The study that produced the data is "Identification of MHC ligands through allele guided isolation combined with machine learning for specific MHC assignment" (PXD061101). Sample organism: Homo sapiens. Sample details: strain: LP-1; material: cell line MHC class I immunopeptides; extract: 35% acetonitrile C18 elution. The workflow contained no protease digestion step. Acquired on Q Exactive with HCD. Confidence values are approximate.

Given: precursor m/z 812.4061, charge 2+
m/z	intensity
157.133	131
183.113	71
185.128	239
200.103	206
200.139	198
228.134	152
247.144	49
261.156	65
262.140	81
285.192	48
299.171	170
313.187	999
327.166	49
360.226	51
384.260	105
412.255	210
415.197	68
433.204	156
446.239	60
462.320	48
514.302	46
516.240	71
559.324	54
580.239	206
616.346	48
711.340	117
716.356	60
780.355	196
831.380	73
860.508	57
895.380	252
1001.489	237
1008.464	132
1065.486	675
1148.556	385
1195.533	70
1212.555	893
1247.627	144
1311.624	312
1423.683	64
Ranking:
* IAQVFGLDSIM(+15.99)GNKD [99%]
Monoisotopic mass: 1622.7974 Da
Mass error: +0.1 ppm
Intensity explained: 94%
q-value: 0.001
Organism: Homo sapiens
Stretches of unproven order: I1-A2, S9-I10, G12-N13, K14-D15
Identified fragments:
157.133	131	a(2)
183.113	71	?
185.128	239	b(2)
200.103	206	int(AQ)
200.139	198	int(QV-CO)
228.134	152	int(QV)
247.144	49	int(VF)
261.156	65	?
262.140	81	y(2)
285.192	48	a(3)
299.171	170	int(AQV)
313.187	999	b(3)
327.166	49	?
360.226	51	?
384.260	105	a(4)
412.255	210	b(4)
415.197	68	y(4)-H2O
433.204	156	y(4)
446.239	60	int(AQVF)
462.320	48	?
514.302	46	?
516.240	71	y(5)-CH4SO
559.324	54	b(5)
580.239	206	y(5)
616.346	48	b(6)
711.340	117	y(13)-H2O++
716.356	60	y(7)-CH4SO
780.355	196	y(7)
831.380	73	y(8)-CH4SO
860.508	57	?
895.380	252	y(8)
1001.489	237	y(10)-CH4SO
1008.464	132	y(9)
1065.486	675	y(10)
1148.556	385	y(11)-CH4SO
1195.533	70	y(11)-NH3
1212.555	893	y(11)
1247.627	144	y(12)-CH4SO
1311.624	312	y(12)
1423.683	64	?